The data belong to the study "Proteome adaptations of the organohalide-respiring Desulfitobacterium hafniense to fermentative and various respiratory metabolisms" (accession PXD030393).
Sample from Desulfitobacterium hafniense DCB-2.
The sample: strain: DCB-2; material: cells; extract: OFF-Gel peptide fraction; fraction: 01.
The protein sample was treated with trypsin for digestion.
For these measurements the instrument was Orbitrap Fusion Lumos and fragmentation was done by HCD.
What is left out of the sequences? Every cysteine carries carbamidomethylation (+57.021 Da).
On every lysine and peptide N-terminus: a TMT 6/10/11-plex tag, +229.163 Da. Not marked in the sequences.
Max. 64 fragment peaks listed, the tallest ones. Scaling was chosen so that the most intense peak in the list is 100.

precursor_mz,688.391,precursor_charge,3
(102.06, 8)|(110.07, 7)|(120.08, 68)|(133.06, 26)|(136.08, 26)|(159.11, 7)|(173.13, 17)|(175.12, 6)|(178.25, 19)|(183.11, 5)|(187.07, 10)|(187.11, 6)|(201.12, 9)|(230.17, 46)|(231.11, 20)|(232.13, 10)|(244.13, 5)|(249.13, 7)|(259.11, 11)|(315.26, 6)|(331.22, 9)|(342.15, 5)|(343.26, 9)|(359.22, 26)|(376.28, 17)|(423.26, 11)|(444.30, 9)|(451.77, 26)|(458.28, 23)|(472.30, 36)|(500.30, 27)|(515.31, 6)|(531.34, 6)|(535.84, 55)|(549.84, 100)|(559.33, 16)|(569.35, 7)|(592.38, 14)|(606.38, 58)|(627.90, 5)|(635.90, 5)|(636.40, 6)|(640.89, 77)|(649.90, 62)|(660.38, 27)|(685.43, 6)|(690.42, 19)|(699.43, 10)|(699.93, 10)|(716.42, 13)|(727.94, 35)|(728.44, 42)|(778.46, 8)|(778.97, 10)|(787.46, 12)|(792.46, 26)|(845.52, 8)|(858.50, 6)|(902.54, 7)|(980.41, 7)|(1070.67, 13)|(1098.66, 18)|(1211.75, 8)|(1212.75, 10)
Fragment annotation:
133.06: y1 +N
232.13: y2 +V
845.52: b3 +KEE
423.26: b3++
902.54: b4 +G
451.77: b4++
500.30: b5++ +P
1098.66: b6 +V
549.84: b6++
1211.75: b7 +I
606.38: b7++
649.90: b8++ +S
699.43: b9++ +V
727.94: b10++ +G
792.46: b11++ +E
640.89: b8-H2O++
690.42: b9-H2O++
1070.67: a6
159.11: int SV-CO
173.13: int IS-CO
183.11: int IS-H2O
187.07: int EG
187.11: int SV
201.12: int IS
231.11: int FT-H2O
244.13: int SVG
249.13: int FT
102.06: imm E
120.08: imm F
230.17: intact tag
699.93: b9++ iso1
728.44: b10++ iso1
1212.75: b7 iso1
Possible identities:
1) KEEGPVISVGEFTVN 99%
Modifications: only the fixed ones | Chemical formula: C87[13C]8H153N19[15N]2O29 | Calculated mass: 2062.1352 Da | Source protein: Flagellar protein FliL (Dhaf_4144, B8FTR0) | Organism: Desulfitobacterium hafniense | Termini: one end was not made by the enzyme | Stretches of unproven order: K1-E3, F12-T13